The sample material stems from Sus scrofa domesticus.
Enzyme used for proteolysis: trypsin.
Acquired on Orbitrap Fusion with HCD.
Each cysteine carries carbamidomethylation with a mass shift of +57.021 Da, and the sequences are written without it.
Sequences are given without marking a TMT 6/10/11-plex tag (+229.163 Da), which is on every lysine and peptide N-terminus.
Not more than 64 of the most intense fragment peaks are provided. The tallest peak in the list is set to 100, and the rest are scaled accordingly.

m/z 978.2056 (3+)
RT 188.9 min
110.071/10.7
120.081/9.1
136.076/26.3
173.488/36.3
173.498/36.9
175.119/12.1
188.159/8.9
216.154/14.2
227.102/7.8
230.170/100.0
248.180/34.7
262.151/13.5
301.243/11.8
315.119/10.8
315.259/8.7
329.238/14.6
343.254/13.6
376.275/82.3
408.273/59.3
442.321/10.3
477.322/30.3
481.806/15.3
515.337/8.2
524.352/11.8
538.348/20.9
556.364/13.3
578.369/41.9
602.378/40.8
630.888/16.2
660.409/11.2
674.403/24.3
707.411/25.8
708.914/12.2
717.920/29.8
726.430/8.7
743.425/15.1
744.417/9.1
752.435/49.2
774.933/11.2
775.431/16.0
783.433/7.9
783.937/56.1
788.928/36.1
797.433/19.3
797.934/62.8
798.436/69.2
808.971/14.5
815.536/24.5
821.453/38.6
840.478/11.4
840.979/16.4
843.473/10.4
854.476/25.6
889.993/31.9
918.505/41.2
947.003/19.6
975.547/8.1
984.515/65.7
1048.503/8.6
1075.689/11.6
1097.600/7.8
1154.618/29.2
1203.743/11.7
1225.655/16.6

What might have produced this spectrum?
1. IKDFLQGSSCIAGIYNETTK [99%]

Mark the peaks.
230.170 [tag ion] | 376.275 [y1] | 798.436 [b10(2+) M+1] | 984.515 [y6] | 797.934 [b10(2+)] | 408.273 [b3(2+)] | 578.369 [y3] | 918.505 [b13(2+)] | 602.378 [b6(2+)] | 821.453 [y5] | 788.928 [b10-H2O(2+)] | 889.993 [b12(2+)] | 477.322 [y2] | 717.920 [b9(2+)] | 1154.618 [y8] | 136.076 [Y immonium] | 707.411 [y4] | 854.476 [b11(2+)] | 815.536 [b3] | 674.403 [b8(2+)] | 538.348 [b5(2+)] | 1225.655 [y9] | 630.888 [b7(2+)] | 481.806 [b4(2+)] | 343.254 [b1] | 708.914 [b9-H2O(2+)] | 1203.743 [b6] | 1075.689 [b5] | 120.081 [F immonium] | 315.259 [a1] | 1097.600 [y7]

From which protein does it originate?
Desmoplakin (A0A480EUM4), residues 2259 to 2278; the same sequence is also encoded elsewhere (other genes: 7).

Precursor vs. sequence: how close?
Error in ppm: -1.2 (calculated m/z 978.2068).

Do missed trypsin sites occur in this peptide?
1 altogether: after K2.

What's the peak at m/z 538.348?
Peak at m/z 538.348, assigned b5(2+): the first 5 residues (IKDFL), charge 2+.